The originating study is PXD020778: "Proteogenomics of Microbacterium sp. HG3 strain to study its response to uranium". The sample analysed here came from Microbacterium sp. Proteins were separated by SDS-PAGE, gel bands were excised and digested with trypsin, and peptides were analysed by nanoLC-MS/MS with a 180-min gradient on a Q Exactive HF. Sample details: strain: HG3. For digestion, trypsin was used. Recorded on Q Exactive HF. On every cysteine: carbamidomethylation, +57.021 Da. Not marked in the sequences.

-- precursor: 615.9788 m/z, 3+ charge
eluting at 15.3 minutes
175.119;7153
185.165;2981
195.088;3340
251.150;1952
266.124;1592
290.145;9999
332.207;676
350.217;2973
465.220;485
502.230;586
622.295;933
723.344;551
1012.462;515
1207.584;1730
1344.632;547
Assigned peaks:
m/z 175.12: y1
m/z 185.17: a2
m/z 195.09: internal-HG
m/z 251.15: internal-LH
m/z 266.12: internal-HGA
m/z 290.15: y2
m/z 332.21: b3-H2O
m/z 350.22: b3
m/z 502.23: y4
m/z 1012.46: y8
Proposed peptide: VLHGALQDEPQRPDDR
Match confidence: 90%
Monoisotopic mass: 1844.9129 Da
Mass error: +0.9 ppm
Precursor neutral mass: 1844.915 Da